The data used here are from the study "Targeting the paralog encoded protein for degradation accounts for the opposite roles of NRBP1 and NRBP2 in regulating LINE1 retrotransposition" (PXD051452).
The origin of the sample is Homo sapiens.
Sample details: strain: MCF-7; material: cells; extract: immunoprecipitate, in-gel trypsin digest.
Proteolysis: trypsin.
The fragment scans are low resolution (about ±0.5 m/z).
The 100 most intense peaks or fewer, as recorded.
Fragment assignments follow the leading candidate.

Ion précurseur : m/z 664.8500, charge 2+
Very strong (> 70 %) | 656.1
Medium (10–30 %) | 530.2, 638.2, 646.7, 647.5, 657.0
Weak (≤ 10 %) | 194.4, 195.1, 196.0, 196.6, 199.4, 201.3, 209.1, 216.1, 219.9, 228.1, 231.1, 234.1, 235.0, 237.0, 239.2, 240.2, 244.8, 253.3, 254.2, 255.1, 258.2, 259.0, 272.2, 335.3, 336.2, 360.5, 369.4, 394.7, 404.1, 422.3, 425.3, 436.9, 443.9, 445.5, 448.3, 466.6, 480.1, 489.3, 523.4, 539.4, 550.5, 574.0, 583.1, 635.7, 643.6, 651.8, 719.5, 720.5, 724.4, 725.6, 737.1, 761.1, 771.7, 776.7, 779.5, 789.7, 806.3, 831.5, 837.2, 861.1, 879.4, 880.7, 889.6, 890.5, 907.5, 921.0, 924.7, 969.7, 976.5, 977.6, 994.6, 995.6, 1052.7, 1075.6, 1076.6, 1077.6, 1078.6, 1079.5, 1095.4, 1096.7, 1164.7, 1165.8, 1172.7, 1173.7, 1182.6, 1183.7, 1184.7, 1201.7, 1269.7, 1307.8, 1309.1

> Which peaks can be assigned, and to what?
y3 at 335.3; y4 at 422.3; y5 at 523.4; y7 at 724.4; y10 at 1075.6; y11 at 1172.7; b2 at 254.2; b6 at 719.5; b7 at 806.3; b8 at 907.5; b9 at 994.6; b11 at 1182.6; b8-18 at 889.6; b9-18 at 976.5; b9-17 at 977.6; b10-18 at 1077.6; b11-18 at 1164.7; precursor-18^2 at 656.1; b6 isotope at 720.5; y7 isotope at 725.6; b9 isotope at 995.6; y10 isotope at 1076.6; y11 isotope at 1173.7; b11 isotope at 1183.7

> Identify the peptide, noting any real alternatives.
1. RPHTLNSTSTSK (confidence 99%)

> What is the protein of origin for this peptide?
Histone-lysine N-methyltransferase 2C (KMT2C, Q8NEZ4), residues 4725 to 4736.

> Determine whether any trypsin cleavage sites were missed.
Missed sites: 0.

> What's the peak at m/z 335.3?
m/z 335.3 is identified as y3, representing the last 3 residues (TSK), charge 1+.